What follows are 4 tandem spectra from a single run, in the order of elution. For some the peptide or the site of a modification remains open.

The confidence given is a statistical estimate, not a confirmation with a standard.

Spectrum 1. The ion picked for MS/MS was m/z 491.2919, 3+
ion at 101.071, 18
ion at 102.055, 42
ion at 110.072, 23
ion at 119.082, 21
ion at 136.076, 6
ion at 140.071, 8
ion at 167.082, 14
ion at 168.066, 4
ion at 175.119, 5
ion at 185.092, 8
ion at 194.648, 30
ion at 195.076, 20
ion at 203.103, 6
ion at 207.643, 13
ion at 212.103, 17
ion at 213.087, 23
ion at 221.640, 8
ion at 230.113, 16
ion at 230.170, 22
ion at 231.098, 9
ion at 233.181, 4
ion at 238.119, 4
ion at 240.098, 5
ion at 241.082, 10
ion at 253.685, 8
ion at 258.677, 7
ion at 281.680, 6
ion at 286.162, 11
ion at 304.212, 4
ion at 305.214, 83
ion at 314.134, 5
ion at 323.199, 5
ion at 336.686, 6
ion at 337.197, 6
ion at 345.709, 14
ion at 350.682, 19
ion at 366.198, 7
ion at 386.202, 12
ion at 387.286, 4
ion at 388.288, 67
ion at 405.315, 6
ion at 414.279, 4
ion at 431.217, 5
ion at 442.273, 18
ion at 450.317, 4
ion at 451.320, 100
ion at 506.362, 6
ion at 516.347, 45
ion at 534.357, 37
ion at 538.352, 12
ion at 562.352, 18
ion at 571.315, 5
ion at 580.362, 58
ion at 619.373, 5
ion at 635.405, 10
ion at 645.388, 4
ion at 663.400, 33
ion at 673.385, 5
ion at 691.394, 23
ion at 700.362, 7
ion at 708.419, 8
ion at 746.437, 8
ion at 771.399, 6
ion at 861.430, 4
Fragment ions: 451.320 -> y1 +K(tmtpro), 580.362 -> y2 +E, 708.419 -> y3 +Q, 534.357 -> b2 +K(tmtpro)T, 663.400 -> b3 +E, 562.352 -> y2-H2O, 281.680 -> y2-H2O++, 691.394 -> y3-NH3, 345.709 -> y3-H2O++, 516.347 -> b2-H2O, 258.677 -> b2-H2O++, 645.388 -> b3-H2O, 323.199 -> b3-H2O++, 746.437 -> b4-H2O, 405.315 -> a1, 506.362 -> a2, 635.405 -> a3, 101.071 -> imm Q, 102.055 -> imm E, 305.214 -> intact tag
Best candidate: K(tmtpro)TETQEK(tmtpro)
Estimated probability: 75%
Close rivals: n/a

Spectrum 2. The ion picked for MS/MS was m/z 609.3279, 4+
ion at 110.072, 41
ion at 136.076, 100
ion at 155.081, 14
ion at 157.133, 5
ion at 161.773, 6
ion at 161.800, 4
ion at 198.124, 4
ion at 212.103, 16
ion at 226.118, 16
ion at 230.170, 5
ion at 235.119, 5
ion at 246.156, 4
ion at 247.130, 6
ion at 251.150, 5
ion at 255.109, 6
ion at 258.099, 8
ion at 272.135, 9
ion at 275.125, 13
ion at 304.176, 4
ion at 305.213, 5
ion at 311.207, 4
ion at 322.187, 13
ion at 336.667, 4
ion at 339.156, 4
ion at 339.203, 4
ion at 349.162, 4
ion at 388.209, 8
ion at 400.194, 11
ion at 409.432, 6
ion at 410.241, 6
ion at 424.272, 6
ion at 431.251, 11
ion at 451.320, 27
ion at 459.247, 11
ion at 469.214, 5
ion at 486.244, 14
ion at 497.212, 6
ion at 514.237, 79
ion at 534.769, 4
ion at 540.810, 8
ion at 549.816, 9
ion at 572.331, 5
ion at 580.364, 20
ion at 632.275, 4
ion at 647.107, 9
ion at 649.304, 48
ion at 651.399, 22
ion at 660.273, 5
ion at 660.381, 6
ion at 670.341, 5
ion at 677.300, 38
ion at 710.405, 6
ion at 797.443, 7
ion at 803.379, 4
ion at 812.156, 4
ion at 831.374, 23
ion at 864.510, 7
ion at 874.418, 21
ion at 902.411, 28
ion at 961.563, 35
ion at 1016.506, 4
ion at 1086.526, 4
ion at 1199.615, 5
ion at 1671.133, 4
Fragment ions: 451.320 -> y1 +K(tmtpro), 580.364 -> y2 +E, 651.399 -> y3 +A, 864.510 -> y5 +NV, 961.563 -> y6 +P, 549.816 -> y7++ +H, 710.405 -> y10++ +AIH, 272.135 -> b2 +RD, 400.194 -> b3 +Q, 514.237 -> b4 +N, 677.300 -> b5 +Y, 339.156 -> b5++, 831.374 -> b7 +PG, 902.411 -> b8 +A, 1086.526 -> b10 +IA, 1199.615 -> b11 +I, 540.810 -> y7-H2O++, 255.109 -> b2-NH3, 497.212 -> b4-NH3, 660.273 -> b5-NH3, 534.769 -> b10-H2O++, 486.244 -> a4, 649.304 -> a5, 803.379 -> a7, 874.418 -> a8, 155.081 -> int(PG), 212.103 -> int(PN), 226.118 -> int(PGA), 235.119 -> int(HP), 247.130 -> int(HH-CO), 251.150 -> int(IH), 275.125 -> int(HH), 322.187 -> int(AIH), 339.203 -> int(PGAI), 349.162 -> int(HPN), 388.209 -> int(IHH), 410.241 -> int(PGAIA), 459.247 -> int(AIHH), 110.072 -> imm H, 136.076 -> imm Y, 305.213 -> intact tag
Best candidate: RDQNYPGAIAIHHPNVAEK(tmtpro)
Estimated probability: 99%
Close rivals: n/a
Backbone bonds with an ion: 15 of 18
Order not shown by the fragments: R1-D2, P6-G7, N15-V16

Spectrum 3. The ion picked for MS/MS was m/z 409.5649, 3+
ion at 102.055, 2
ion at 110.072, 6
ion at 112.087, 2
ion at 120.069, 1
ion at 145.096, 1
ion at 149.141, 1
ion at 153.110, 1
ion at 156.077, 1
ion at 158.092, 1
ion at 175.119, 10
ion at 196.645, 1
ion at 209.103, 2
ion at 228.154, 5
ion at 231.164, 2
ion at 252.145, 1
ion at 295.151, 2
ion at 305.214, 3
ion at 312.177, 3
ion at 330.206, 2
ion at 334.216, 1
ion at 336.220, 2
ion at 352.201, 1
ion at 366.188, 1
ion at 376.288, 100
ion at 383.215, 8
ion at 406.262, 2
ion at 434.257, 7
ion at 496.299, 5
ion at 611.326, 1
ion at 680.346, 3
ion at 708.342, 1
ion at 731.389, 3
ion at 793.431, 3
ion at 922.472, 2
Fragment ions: 175.119 -> y1 +R, 312.177 -> y2 +H, 383.215 -> y3 +A, 496.299 -> y4 +I, 611.326 -> y5 +D, 680.346 -> y6 +S(-h2o), 793.431 -> y7 +L, 434.257 -> b1 +(tmtpro)-E, 731.389 -> b4 +LS(-h2o)D, 158.092 -> y1-NH3, 295.151 -> y2-NH3, 366.188 -> y3-NH3, 406.262 -> a1, 102.055 -> imm E, 110.072 -> imm H, 112.087 -> imm R-NH3, 305.214 -> intact tag
Best candidate: (tmtpro)-ELS(-h2o)DIAHR
Estimated probability: 85%
Close rivals: n/a
Backbone bonds with an ion: 7 of 7
Order not shown by the fragments: none

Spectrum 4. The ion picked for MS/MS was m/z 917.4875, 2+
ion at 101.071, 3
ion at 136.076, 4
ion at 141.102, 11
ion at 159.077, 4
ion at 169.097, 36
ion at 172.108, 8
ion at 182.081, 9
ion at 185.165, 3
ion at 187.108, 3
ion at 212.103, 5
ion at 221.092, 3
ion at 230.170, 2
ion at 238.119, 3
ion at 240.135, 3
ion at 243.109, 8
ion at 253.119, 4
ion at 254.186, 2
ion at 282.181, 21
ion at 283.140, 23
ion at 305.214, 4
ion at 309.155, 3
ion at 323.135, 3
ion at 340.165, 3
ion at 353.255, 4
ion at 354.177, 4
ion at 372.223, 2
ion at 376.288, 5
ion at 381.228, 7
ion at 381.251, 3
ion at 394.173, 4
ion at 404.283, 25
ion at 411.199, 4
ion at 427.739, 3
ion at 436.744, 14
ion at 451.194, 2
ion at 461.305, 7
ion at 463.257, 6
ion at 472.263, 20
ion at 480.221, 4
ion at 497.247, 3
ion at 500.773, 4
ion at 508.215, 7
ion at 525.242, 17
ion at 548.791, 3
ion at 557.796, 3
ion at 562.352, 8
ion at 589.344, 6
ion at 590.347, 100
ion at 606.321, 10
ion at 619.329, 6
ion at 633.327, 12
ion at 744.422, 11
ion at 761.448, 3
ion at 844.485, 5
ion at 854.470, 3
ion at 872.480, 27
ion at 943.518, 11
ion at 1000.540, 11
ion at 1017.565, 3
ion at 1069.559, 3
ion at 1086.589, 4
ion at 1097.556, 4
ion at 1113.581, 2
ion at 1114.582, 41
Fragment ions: 182.081 -> y1 +Y, 253.119 -> y2 +A, 404.283 -> b1 +(tmtpro)-V, 461.305 -> b2 +G, 590.347 -> b3 +E, 744.422 -> b5 +PG, 872.480 -> b6 +Q, 943.518 -> b7 +A, 1000.540 -> b8 +G, 1114.582 -> b9 +N, 854.470 -> b6-H2O, 1097.556 -> b9-NH3, 376.288 -> a1, 562.352 -> a3, 844.485 -> a6, 1086.589 -> a9, 141.102 -> int(PA-CO), 159.077 -> int(SA), 169.097 -> int(PA), 187.108 -> int(VS), 212.103 -> int(NP), 243.109 -> int(AGN), 282.181 -> int(PAL), 283.140 -> int(PGQ), 340.165 -> int(AGNP), 354.177 -> int(PGQA), 381.251 -> int(PALV), 411.199 -> int(PGQAG), 525.242 -> int(PGQAGN), 101.071 -> imm Q, 136.076 -> imm Y, 305.214 -> intact tag
Best candidate: (tmtpro)-VGEPGQAGNPALVSAY
Estimated probability: 99%
Close rivals: n/a
Backbone bonds with an ion: 10 of 15
Termini: one end was not made by the enzyme
Order not shown by the fragments: P4-G5, P10-S14

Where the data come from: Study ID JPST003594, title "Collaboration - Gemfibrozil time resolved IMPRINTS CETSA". Biological source: Homo sapiens. Time-resolved IMPRINTS-CETSA (thermal shift proteomics) study of PC3 prostate cancer cells treated with 1 mM gemfibrozil, to find proteins whose thermal stability changes over time after treatment. DMSO control and four treatment times (30 min, 2 h, 6 h, 12 h) in three biological replicates were TMT16-multiplexed per heating temperature and fractionated before LC-MS. The sample: strain: PC3; fraction: 5. Digestion was done with trypsin. Measured on Q Exactive (HCD).